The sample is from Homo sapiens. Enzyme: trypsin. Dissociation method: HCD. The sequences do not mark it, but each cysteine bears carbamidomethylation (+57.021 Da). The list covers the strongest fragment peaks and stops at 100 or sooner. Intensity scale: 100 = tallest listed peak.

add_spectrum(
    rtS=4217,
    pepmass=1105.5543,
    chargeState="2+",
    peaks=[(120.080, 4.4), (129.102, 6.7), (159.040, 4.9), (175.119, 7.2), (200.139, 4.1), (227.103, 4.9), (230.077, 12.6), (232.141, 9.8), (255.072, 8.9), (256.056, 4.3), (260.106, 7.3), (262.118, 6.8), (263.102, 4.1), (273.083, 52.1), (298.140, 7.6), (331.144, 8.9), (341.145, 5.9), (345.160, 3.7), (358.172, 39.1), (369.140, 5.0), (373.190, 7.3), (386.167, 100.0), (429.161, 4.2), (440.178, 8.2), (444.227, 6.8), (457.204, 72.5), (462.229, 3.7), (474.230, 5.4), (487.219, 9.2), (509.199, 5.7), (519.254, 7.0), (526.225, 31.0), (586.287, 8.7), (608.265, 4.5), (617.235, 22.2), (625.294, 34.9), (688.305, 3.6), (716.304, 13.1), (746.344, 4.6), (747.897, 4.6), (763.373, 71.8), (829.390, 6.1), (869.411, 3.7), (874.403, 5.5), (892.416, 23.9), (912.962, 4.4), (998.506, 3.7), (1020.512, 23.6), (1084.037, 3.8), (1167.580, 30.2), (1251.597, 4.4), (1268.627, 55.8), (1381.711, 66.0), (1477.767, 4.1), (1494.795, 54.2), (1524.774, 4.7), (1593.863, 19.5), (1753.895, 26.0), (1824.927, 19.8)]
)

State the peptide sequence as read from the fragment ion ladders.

Converting the precursor at m/z 1105.5543 (2+) to neutral mass gives 2209.094 Da.

y series from the C-terminal end, starting value H2O + H+ (19.018):
y1 175.119: +156.101 = R
y2 232.141: +57.022 = G
y4 462.229: +230.088 = a mass that would fit E + T
y5 519.254: +57.025 = G
y7 763.373: +244.119 = a mass that would fit F + P, or L/I + M
y8 892.416: +129.043 = E
y9 1020.512: +128.096 = K
y10 1167.580: +147.068 = F
y11 1268.627: +101.047 = T
y12 1381.711: +113.084 = L/I
y13 1494.795: +113.084 = L/I
y14 1593.863: +99.068 = V
y15 1753.895: +160.032 = C(+57.02)
y16 1824.927: +71.032 = A
The gap from the last y ion to the whole peptide (MH+) is 385.17, which corresponds to an unassigned stretch

The b ladder begins at 1.007 (a proton) and is read from the N-terminus:
b1 159.040: +158.033 = D with the terminal +43.01
b2 273.083: +114.043 = N
b3 386.167: +113.084 = L/I
b4 457.204: +71.037 = A
b5 617.235: +160.031 = C(+57.02)
b6 716.304: +99.069 = V
b7 829.390: +113.086 = L/I

Together the steps give [Carbamyl]-DNLACVLLTFKE[244.119 Da]G[230.088 Da]GR, with each open stretch written as its mass. L stands for leucine or isoleucine, which have the same mass.

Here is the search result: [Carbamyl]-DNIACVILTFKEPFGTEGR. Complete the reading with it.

The gap of 244.119 is PF, calculated 244.121.
The gap of 230.088 is TE, calculated 230.090.
Peptide mass: 2209.084 Da (calculated).

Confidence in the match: near certain, 99%
Annotation: 175.119 is y1; 232.141 is y2; 462.229 is y4; 519.254 is y5; 763.373 is y7; 892.416 is y8; 1020.512 is y9; 1167.580 is y10; 1268.627 is y11; 1381.711 is y12; 1494.795 is y13; 747.897 is y13++; 1593.863 is y14; 1753.895 is y15; 1824.927 is y16; 912.962 is y16++; 159.040 is b1; 273.083 is b2; 386.167 is b3; 457.204 is b4; 617.235 is b5; 716.304 is b6; 829.390 is b7; 746.344 is y7-NH3; 874.403 is y8-H2O; 1251.597 is y11-NH3; 1477.767 is y13-NH3; 255.072 is b2-H2O; 256.056 is b2-NH3; 369.140 is b3-NH3; 440.178 is b4-NH3; 358.172 is a3; 688.305 is a6; 227.103 is internal EP; 260.106 is internal CV; 331.144 is internal ACV; 345.160 is internal IAC; 373.190 is internal CVI; 444.227 is internal IACV; 120.080 is immonium F